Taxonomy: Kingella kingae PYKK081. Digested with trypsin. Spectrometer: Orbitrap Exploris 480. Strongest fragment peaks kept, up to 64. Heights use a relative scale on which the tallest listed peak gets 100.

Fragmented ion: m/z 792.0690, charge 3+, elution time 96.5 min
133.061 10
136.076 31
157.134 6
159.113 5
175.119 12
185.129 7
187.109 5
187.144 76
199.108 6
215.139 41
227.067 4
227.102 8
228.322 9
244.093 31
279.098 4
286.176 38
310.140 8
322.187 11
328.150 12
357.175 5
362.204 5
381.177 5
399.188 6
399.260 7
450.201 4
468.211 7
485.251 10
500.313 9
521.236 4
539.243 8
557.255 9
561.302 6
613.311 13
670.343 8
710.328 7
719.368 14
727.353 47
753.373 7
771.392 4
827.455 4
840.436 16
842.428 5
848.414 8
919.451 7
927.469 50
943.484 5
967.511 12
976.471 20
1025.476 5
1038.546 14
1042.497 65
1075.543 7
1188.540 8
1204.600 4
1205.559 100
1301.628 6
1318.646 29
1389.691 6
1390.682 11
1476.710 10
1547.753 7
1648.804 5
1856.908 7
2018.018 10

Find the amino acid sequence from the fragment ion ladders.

The neutral mass of the precursor (m/z 792.0690, 3+) is 2373.185 Da.

y series read C-terminus first; origin at water plus a proton (19.018):
y1 175.119: +156.101 = R
y2 322.187: +147.068 = F
y3 485.251: +163.064 = Y
y4 613.311: +128.060 = Q
y5 727.353: +114.042 = N
y6 840.436: +113.083 = L/I
y7 927.469: +87.033 = S
y8 1042.497: +115.028 = D
y9 1205.559: +163.062 = Y
y10 1318.646: +113.087 = L/I
y11 1389.691: +71.045 = A
y12 1476.710: +87.019 = S
y13 1547.753: +71.043 = A
y14 1648.804: +101.051 = T
From the end of the y ladder to the whole peptide (MH+): 725.39 = a gap, left open

Beginning at a proton (1.007), read the b ions from the N-terminus:
b2 215.139: +214.132 = possibly L/I + T
b3 286.176: +71.037 = A
b4 399.260: +113.084 = L/I
b5 500.313: +101.053 = T
b? 827.455: +327.142 = a gap, left open

The complement of y 1648.804 lies 226.08 from b 500.313: possibly E + P

From these steps alone: [gap 214.132]ALT[gap 226.08]TASALYDSLNQYFR. Each L may be isoleucine.

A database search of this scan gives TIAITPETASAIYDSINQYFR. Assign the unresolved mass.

214.132: TI, 214.132 by calculation
226.08: PE, 226.095 by calculation
Peptide mass: 2373.185 Da (calculated).

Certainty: 0.99
Assignments: 1205.559 -> y9 | 187.144 -> a2 | 1042.497 -> y8 | 927.469 -> y7 | 727.353 -> y5 | 215.139 -> b2 | 286.176 -> b3 | 136.076 -> immonium Y | 1318.646 -> y10 | 840.436 -> y6 | 1038.546 -> b11-H2O | 613.311 -> y4 | 175.119 -> y1 | 328.150 -> internal TPE | 967.511 -> b10-H2O | 322.187 -> y2 | 485.251 -> y3 | 1476.710 -> y12 | 557.255 -> internal PETASA | 500.313 -> b5 | 1188.540 -> y9-NH3 | 227.102 -> internal PE | 310.140 -> internal TPE-H2O | 399.260 -> b4 | 185.129 -> internal IA | 1547.753 -> y13 | 710.328 -> y5-NH3 | 157.134 -> internal IA-CO | 1389.691 -> y11 | 399.188 -> internal PETA | 1301.628 -> y10-NH3 | 199.108 -> internal TP | 1648.804 -> y14 | 1025.476 -> y8-NH3 | 827.455 -> b8 | 279.098 -> internal YD